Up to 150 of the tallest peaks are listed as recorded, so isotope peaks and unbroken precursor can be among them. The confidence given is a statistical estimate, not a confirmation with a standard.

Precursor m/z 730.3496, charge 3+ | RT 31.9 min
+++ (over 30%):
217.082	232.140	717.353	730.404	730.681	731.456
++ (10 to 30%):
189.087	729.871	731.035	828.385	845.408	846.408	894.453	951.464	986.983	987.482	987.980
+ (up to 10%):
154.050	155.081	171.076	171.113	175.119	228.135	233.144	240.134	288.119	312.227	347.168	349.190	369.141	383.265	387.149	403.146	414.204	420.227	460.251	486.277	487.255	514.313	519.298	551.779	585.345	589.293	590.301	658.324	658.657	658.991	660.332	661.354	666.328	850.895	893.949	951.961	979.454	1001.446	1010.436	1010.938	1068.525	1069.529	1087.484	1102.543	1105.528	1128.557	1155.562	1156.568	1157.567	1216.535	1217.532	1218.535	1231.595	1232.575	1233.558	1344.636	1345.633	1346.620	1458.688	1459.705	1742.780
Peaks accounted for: y1 = 175.12; y2 = 232.14; y3 = 347.17; y4 = 460.25; y5 = 589.29; y6 = 660.33; y7 = 717.35; y8 = 845.41; y9^2 = 487.26; y10 = 1102.54; y10^2 = 551.78; y11 = 1231.60; y16^2 = 893.95; y17^2 = 951.46; y18^2 = 986.98; y18^3 = 658.32; b2 = 217.08; b3 = 288.12; b4 = 403.15; b10 = 1087.48; b11 = 1216.54; b12 = 1344.64; b18^2 = 979.45; y8-17 = 828.39; y8-18^2 = 414.20; a2 = 189.09; int(NL) = 228.14; int(EADA) = 387.15; y2 M+1 = 233.14; y5 M+1 = 590.30; y18^3 M+1 = 658.66; y18^3 M+2 = 658.99; y8 M+1 = 846.41; y16^2 M+1 = 894.45; y17^2 M+1 = 951.96; y18^2 M+1 = 987.48; y18^2 M+2 = 987.98; b11 M+1 = 1217.53; b11 M+2 = 1218.54; b12 M+1 = 1345.63
Possible identities:
#1 SEADAEKNLEEKQGAEIDGR 0.99
Modified residues: none | Precursor mass error: +1.2 ppm | Explained intensity: 51% | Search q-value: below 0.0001 | Neutral mass: 2188.027 Da

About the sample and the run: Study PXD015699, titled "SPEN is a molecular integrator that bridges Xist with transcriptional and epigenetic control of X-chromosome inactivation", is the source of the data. Taxonomy: Mus musculus. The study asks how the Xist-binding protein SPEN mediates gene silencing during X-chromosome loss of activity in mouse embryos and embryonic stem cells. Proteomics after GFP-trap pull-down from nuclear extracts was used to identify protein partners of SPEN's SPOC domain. For digestion, trypsin was used. Spectra from Q Exactive HF-X, fragmentation method HCD.